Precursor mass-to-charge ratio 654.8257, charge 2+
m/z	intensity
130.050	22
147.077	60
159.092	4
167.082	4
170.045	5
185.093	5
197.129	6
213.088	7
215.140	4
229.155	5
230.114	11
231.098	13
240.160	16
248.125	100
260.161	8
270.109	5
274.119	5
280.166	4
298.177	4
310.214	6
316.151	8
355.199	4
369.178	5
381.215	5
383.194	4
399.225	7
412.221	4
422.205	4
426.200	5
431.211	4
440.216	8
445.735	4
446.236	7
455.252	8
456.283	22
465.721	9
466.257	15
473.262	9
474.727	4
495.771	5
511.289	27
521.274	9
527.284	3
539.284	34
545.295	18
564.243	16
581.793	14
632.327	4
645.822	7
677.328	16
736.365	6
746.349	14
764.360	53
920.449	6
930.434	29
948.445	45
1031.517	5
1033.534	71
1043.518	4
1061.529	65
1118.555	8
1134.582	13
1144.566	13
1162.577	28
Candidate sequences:
  YREDLSPSITQ: 99%
Molecular formula: C56H89N15O21
Monoisotopic mass: 1307.6357 Da
Error: +0.8 ppm
Matched intensity: 74%
Precursor neutral mass: 1307.637 Da
Order taken from the database: Y1-D4
Peak assignments: 147.077 [y1 +Q], 248.125 [y2 +T], 545.295 [y5 +PSI], 632.327 [y6 +S], 564.243 [b4], 677.328 [b5 +L], 764.360 [b6 +S], 431.211 [b7^2 +P], 948.445 [b8 +S], 474.727 [b8^2], 1061.529 [b9 +I], 1162.577 [b10 +T], 581.793 [b10^2], 130.050 [y1-17], 230.114 [y2-18], 231.098 [y2-17], 527.284 [y5-18], 746.349 [b6-18], 422.205 [b7-18^2], 930.434 [b8-18], 465.721 [b8-18^2], 1043.518 [b9-18], 1144.566 [b10-18], 736.365 [a6], 920.449 [a8], 1033.534 [a9], 1134.582 [a10], 645.822 [precursor-18^2], 167.082 [SP-18 internal], 185.093 [SP internal], 197.129 [IT-18 internal], 215.140 [IT internal], 280.166 [LSP-18 internal], 298.177 [LSP internal], 316.151 [DLS internal], 399.225 [PSIT internal]

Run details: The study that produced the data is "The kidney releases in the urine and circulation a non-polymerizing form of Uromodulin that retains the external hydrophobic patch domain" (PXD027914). Sample source (organism): Homo sapiens. The sample: method: Orbitrap Fusion Lumos, chymotrypsin digest, EThcD. Digestion: chymotrypsin. The peptide ions were fragmented by HCD.